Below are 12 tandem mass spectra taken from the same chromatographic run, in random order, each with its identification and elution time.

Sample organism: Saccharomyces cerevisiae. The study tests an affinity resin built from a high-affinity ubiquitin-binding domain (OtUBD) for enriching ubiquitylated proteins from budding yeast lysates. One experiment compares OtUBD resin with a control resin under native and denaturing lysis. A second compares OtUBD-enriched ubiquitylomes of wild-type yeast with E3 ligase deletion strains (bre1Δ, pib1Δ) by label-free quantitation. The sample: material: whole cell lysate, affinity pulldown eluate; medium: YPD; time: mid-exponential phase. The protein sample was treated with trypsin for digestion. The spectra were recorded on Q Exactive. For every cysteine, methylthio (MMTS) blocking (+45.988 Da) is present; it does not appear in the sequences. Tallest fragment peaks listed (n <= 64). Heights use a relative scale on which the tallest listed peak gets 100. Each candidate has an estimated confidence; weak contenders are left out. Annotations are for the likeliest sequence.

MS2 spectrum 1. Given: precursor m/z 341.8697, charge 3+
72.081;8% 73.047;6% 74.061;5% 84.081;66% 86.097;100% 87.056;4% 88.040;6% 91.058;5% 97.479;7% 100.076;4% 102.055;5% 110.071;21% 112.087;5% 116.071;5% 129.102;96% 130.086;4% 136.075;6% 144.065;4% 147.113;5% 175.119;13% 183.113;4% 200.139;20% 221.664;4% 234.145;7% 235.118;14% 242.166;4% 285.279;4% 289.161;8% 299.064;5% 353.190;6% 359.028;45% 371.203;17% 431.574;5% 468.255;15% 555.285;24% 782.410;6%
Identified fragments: 74.061 = y1²⁺; 84.081 = K-NH3 immonium; 86.097 = L/I immonium; 87.056 = N immonium; 110.071 = H immonium; 129.102 = y1-H2O; 130.086 = y1-NH3; 147.113 = y1; 234.145 = y2; 353.190 = y3-H2O; 371.203 = y3; 468.255 = y4; 555.285 = y5; 782.410 = y7
Call: LKNISPHSK
Confidence: 99%
Could also be: none in contention
RT (min): 23.3

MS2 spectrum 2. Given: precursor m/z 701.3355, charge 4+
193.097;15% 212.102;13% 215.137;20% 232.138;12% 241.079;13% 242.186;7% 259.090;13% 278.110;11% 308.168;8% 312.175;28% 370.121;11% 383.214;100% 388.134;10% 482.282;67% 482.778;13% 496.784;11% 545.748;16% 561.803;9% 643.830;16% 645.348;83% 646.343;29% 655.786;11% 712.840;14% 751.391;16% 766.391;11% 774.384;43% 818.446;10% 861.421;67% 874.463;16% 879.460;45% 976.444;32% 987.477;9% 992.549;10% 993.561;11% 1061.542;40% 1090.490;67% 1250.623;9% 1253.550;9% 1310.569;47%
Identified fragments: 241.079 = internal EE-H2O; 242.186 = b2; 259.090 = internal EE; 308.168 = internal GLH; 312.175 = y2; 370.121 = internal EEE-H2O; 383.214 = y3; 388.134 = internal EEE; 482.282 = y4; 496.784 = b9²⁺; 545.748 = y9²⁺; 645.348 = y5; 655.786 = y11²⁺; 766.391 = b14-H2O²⁺; 774.384 = y6; 861.421 = y7; 879.460 = b8; 976.444 = y8; 992.549 = b9; 993.561 = b9 isotope; 1090.490 = y9; 1250.623 = b11; 1253.550 = y10; 1310.569 = y11
Call: IKGLHSDQIEEELGYNDSEYVAHR
Confidence: 99%
Could also be: none in contention
RT (min): 94.7

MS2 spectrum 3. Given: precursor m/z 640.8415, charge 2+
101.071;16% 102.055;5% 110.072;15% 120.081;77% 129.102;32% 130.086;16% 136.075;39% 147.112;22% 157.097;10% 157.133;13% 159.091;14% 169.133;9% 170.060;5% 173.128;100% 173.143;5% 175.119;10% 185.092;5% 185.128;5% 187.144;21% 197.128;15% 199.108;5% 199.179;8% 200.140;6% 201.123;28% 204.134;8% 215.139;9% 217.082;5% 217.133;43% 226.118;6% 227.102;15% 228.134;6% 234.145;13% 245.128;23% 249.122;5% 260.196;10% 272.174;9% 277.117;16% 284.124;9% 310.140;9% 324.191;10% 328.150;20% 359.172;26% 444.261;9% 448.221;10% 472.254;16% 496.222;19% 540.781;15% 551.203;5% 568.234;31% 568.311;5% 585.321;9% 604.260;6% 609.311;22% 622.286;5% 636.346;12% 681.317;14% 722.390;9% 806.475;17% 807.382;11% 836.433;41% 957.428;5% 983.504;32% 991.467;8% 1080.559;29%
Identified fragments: 120.081 = F immonium; 129.102 = y1-H2O; 130.086 = y1-NH3; 147.112 = y1; 169.133 = internal VP-CO; 173.128 = a2; 197.128 = internal VP; 200.140 = internal NI-CO; 201.123 = b2; 217.133 = internal PF-CO; 228.134 = internal NI; 234.145 = y2; 245.128 = internal PF; 359.172 = internal PFN; 472.254 = internal PFNI; 496.222 = y4; 540.781 = y9²⁺; 609.311 = y5; 722.390 = y6; 836.433 = y7; 983.504 = y8; 1080.559 = y9
Call: TVPFNIICLSK
Confidence: 99%
Could also be: none in contention
RT (min): 153.6

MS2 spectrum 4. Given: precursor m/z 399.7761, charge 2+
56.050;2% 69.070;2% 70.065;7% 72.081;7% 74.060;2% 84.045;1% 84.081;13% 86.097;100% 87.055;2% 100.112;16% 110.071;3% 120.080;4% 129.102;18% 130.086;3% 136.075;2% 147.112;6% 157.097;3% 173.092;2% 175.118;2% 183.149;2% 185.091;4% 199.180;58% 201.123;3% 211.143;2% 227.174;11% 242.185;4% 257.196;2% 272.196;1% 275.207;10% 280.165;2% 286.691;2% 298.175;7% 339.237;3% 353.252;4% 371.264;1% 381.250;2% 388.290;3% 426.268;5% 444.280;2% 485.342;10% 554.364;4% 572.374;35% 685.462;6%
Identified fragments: 70.065 = P immonium; 84.081 = K-NH3 immonium; 86.097 = L/I immonium; 129.102 = y1-H2O; 130.086 = y1-NH3; 147.112 = y1; 157.097 = internal SP-CO; 183.149 = internal PL-CO; 185.091 = internal SP; 199.180 = a2; 201.123 = internal IS; 211.143 = internal PL; 227.174 = b2; 242.185 = internal LK; 257.196 = y2-H2O; 275.207 = y2; 280.165 = internal ISP-H2O; 286.691 = y5²⁺; 298.175 = internal ISP; 339.237 = internal PLK; 371.264 = y3-NH3; 388.290 = y3; 426.268 = internal SPLK; 485.342 = y4; 554.364 = y5-H2O; 572.374 = y5; 685.462 = y6
Call: LISPLKK
Confidence: 99%
Could also be: none in contention
RT (min): 47.3

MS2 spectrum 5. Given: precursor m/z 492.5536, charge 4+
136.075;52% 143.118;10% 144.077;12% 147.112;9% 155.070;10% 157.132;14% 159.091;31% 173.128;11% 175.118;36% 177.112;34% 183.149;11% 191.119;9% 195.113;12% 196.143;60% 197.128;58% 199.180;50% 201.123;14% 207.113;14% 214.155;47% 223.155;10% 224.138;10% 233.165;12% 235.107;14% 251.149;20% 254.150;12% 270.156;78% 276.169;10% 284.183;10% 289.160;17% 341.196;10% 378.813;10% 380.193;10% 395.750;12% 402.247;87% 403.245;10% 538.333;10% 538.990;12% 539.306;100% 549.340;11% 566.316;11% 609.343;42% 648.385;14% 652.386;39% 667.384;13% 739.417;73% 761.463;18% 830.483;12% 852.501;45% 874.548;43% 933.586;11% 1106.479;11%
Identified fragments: 173.128 = internal IS-CO; 175.118 = y1; 195.113 = internal PP; 201.123 = internal IS; 214.155 = a2; 223.155 = internal IH-CO; 224.138 = b2-H2O; 251.149 = internal IH; 270.156 = y4²⁺; 289.160 = y2; 395.750 = b7-H2O²⁺; 402.247 = y3; 539.306 = y4; 549.340 = b10-H2O²⁺; 652.386 = y5; 739.417 = y6; 852.501 = y7
Call: QILISRPPPLLSIHINR
Confidence: 99%
Could also be: none in contention
RT (min): 129.9

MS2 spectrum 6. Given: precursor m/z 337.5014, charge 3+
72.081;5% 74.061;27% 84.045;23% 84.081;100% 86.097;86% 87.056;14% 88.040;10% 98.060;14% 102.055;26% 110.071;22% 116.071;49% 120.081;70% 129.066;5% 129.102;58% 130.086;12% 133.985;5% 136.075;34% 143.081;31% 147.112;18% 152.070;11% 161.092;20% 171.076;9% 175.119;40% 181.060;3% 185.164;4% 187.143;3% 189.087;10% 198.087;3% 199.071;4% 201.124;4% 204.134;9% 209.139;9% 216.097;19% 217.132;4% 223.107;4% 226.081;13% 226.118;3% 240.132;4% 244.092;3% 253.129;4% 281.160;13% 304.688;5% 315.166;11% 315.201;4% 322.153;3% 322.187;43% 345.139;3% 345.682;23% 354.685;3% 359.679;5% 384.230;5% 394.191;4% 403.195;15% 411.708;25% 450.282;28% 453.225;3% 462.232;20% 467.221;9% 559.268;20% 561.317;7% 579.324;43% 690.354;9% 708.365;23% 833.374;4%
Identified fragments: 74.061 = T immonium; 84.045 = E-H2O immonium; 84.081 = K-NH3 immonium; 87.056 = N immonium; 102.055 = E immonium; 120.081 = F immonium; 161.092 = a2; 171.076 = b2-H2O; 175.119 = y1; 189.087 = b2; 217.132 = y3-NH3²⁺; 281.160 = y4-H2O²⁺; 322.187 = y2; 345.139 = internal TNE; 345.682 = y5-H2O²⁺; 354.685 = y5²⁺; 403.195 = y6-NH3²⁺; 411.708 = y6²⁺; 450.282 = y3; 453.225 = y7-H2O²⁺; 462.232 = y7²⁺; 561.317 = y4-H2O; 579.324 = y4; 690.354 = y5-H2O; 708.365 = y5
Call: STNEEKFR
Confidence: 99%
Could also be: none in contention
RT (min): 25.2

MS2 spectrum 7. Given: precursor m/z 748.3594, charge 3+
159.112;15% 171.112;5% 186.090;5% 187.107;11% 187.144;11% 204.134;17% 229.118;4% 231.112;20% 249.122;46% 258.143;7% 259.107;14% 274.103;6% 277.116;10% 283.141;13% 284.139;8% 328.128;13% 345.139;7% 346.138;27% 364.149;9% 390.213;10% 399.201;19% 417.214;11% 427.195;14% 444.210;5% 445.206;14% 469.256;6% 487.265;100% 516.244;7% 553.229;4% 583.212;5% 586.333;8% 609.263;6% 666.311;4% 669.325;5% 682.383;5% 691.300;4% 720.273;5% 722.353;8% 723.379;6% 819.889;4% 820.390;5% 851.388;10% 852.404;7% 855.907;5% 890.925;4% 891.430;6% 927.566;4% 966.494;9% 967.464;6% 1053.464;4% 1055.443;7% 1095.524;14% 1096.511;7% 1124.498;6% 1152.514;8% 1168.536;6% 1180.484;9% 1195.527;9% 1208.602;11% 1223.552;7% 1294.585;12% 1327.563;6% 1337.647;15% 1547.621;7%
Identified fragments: 171.112 = internal VA; 187.107 = y2-NH3; 204.134 = y2; 229.118 = internal VE; 249.122 = a2; 258.143 = internal SVA; 259.107 = b2-H2O; 274.103 = internal ASD; 277.116 = b2; 284.139 = internal PW; 345.139 = internal AASD; 346.138 = b3-H2O; 364.149 = b3; 390.213 = y3; 445.206 = b4-H2O; 469.256 = y4-H2O; 487.265 = y4; 516.244 = b5-H2O; 586.333 = y5; 669.325 = y11²⁺; 819.889 = y14²⁺; 820.390 = y14²⁺ isotope; 890.925 = y16²⁺; 891.430 = y16²⁺ isotope; 1095.524 = y9; 1208.602 = y10; 1337.647 = y11
Call: EFSVAASDVELENEHVPWGK
Confidence: 99%
Could also be: none in contention
RT (min): 125.2

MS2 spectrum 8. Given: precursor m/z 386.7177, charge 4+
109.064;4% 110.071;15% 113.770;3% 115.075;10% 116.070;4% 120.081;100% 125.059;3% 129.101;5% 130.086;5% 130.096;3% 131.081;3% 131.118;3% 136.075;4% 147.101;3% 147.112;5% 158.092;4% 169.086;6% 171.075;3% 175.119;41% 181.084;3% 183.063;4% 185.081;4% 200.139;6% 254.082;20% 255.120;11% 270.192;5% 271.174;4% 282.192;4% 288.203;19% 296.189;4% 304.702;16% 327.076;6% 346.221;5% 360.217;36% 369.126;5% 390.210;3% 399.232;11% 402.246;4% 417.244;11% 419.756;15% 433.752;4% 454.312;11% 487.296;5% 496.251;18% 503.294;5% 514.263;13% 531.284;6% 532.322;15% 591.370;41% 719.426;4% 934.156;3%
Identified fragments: 110.071 = H immonium; 120.081 = F immonium; 158.092 = y1-NH3; 175.119 = y1; 270.192 = b2; 271.174 = y2-NH3; 288.203 = y2; 296.189 = b5²⁺; 360.217 = b6²⁺; 399.232 = y3-H2O; 417.244 = y3; 433.752 = b7²⁺; 454.312 = b4; 514.263 = y4-NH3; 531.284 = y4; 591.370 = b5; 719.426 = b6
Call: RILAHQFFNELR
Confidence: 99%
Could also be: none in contention
RT (min): 94.3

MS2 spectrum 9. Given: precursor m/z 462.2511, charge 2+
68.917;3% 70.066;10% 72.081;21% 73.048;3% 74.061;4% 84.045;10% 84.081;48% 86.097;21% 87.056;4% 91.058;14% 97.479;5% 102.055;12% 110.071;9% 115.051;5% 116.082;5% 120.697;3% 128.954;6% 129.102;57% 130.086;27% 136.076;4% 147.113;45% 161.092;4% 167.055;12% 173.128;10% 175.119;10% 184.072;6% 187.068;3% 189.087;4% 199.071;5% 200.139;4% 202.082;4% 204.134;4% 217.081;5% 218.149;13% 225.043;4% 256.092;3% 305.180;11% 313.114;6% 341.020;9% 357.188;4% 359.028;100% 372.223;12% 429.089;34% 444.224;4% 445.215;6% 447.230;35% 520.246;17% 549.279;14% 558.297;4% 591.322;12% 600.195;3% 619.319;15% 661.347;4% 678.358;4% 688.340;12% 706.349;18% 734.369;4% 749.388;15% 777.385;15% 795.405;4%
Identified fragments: 72.081 = V immonium; 84.045 = E-H2O immonium; 84.081 = K-NH3 immonium; 102.055 = E immonium; 129.102 = y1-H2O; 130.086 = y1-NH3; 136.076 = Y immonium; 147.113 = y1; 200.139 = y2-H2O; 218.149 = y2; 305.180 = y3; 357.188 = b3; 520.246 = b4; 591.322 = a5; 619.319 = b5; 678.358 = a6; 688.340 = b6-H2O; 706.349 = b6; 749.388 = y7-H2O; 777.385 = b7
Call: RAEYVSAK
Confidence: 98%
Could also be: none in contention
RT (min): 23.6

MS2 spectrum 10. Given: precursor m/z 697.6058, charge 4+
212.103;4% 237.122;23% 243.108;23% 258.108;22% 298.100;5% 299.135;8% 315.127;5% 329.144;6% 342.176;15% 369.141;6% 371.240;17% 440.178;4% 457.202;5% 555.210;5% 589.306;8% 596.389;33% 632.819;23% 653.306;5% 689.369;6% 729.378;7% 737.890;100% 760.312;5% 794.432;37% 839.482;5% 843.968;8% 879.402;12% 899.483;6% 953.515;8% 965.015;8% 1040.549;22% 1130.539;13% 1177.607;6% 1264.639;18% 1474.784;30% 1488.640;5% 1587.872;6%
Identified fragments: 243.108 = internal NQ; 258.108 = internal GEA; 299.135 = b3-H2O; 315.127 = internal QGE; 329.144 = internal DVN; 342.176 = internal VNQ; 371.240 = y3; 457.202 = internal DVNQ; 589.306 = y10²⁺; 596.389 = y5; 632.819 = y11²⁺; 689.369 = y12²⁺; 729.378 = y13-NH3²⁺; 737.890 = y13²⁺; 760.312 = b8; 794.432 = y14²⁺; 839.482 = y7; 843.968 = y15²⁺; 899.483 = y16-NH3²⁺; 953.515 = y8; 965.015 = y17²⁺; 1040.549 = y9; 1177.607 = y10; 1264.639 = y11; 1474.784 = y13; 1587.872 = y14
Call: STQGEAADVNQVLPISHSNNEPKPVR
Confidence: 99%
Could also be: none in contention
RT (min): 82.5

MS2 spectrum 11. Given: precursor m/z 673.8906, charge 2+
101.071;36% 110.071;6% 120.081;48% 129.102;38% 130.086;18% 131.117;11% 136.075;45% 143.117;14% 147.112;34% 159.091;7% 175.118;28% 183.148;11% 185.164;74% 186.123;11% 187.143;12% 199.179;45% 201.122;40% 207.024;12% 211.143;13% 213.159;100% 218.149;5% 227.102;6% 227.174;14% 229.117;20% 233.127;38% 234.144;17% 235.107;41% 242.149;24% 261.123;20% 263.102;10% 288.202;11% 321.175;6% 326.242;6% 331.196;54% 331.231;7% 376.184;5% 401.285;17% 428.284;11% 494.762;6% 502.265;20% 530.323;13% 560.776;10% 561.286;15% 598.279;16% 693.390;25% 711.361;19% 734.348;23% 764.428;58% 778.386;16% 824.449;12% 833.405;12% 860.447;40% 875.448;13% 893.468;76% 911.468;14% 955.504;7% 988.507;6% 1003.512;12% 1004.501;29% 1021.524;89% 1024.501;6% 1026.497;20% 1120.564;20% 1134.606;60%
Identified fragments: 101.071 = Q immonium; 136.075 = Y immonium; 175.118 = y1; 185.164 = a2; 199.179 = internal LI-CO; 213.159 = b2; 227.174 = internal LI; 235.107 = internal AY; 242.149 = internal IQ; 288.202 = y2; 326.242 = b3; 401.285 = y3; 502.265 = y8-H2O²⁺; 530.323 = y4; 693.390 = y5; 764.428 = y6; 893.468 = y7; 1003.512 = y8-H2O; 1004.501 = y8-NH3; 1021.524 = y8; 1134.606 = y9
Call: VLIQEAYEILR
Confidence: 99%
Could also be: none in contention
RT (min): 141.8

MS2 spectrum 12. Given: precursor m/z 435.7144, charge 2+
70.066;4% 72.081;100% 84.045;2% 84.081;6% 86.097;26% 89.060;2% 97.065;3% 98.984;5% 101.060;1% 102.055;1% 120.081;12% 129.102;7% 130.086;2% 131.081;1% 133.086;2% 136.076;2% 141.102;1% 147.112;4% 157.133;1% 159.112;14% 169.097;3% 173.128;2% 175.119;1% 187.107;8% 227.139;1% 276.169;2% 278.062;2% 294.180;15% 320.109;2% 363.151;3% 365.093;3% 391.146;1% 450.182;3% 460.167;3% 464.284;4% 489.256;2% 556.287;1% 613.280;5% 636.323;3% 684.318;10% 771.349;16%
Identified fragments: 72.081 = V immonium; 84.081 = K-NH3 immonium; 86.097 = L/I immonium; 120.081 = F immonium; 129.102 = y1-H2O; 130.086 = y1-NH3; 147.112 = y1; 159.112 = a2; 169.097 = b2-H2O; 187.107 = b2; 276.169 = y2-H2O; 278.062 = internal ACG; 294.180 = y2; 320.109 = internal CGL; 365.093 = internal SACG; 391.146 = internal ACGL; 464.284 = y4; 613.280 = y5; 684.318 = y6; 771.349 = y7
Call: VSACGLFK
Confidence: 99%
Could also be: none in contention
RT (min): 111.8